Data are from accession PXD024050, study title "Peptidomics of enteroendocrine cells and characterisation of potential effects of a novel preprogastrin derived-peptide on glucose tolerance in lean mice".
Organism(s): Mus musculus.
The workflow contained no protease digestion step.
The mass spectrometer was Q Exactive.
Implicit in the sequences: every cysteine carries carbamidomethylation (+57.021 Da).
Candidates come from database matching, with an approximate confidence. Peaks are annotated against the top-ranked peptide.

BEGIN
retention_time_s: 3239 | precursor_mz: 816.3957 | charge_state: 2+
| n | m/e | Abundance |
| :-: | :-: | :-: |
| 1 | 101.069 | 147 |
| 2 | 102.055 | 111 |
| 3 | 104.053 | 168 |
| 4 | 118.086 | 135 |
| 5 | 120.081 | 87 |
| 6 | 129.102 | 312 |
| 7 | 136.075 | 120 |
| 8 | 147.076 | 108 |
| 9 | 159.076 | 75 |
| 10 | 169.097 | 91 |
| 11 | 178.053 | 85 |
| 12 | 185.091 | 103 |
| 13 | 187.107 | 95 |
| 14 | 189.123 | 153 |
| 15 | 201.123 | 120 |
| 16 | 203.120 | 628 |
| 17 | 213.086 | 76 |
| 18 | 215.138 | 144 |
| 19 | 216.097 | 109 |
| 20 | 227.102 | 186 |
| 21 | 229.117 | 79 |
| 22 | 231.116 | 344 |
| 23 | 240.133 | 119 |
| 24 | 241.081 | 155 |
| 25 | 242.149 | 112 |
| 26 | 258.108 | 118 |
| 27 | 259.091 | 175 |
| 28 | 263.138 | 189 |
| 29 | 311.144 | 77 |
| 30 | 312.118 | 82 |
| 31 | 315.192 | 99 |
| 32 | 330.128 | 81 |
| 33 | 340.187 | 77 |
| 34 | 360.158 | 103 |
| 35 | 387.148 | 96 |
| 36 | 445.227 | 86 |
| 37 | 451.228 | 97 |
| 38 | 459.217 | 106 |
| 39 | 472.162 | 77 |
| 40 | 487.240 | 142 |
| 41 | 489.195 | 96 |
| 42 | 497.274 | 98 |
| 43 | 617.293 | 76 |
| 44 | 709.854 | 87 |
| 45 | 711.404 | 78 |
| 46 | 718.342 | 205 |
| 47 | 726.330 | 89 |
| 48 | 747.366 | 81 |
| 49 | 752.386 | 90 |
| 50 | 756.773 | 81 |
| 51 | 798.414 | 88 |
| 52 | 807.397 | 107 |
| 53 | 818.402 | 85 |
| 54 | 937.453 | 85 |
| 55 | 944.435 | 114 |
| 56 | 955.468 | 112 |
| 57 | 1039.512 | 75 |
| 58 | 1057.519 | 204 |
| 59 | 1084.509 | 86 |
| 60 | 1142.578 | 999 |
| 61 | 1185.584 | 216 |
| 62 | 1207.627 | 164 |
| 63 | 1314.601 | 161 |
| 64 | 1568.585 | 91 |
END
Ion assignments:
  118.086 y1 +V
  189.123 y2 +A
  231.116 b2 +MV
  360.158 b3 +E
  489.195 b4 +E
  617.293 b5 +K
  718.342 b6 +T
  944.435 b8 +PE
  1057.519 b9 +I
  1185.584 b10 +Q
  1039.512 b9-H2O
  203.120 a2
  312.118 int EEA-H2O
  330.128 int EEA
  340.187 int PEI
  387.148 int QEE
  726.330 int PEIQEE
  102.055 immonium E
  104.053 immonium M
Proposed sequence: MVEEKTPEIQEEAV - 0.99
PTMs: none
Monoisotopic mass: 1630.7760 Da
Source protein: Caldesmon 1 (Cald1, E9QA15)
Residues: 209-222
Species: Mus musculus
Residues whose order the peaks leave open: M1-V2, P7-E8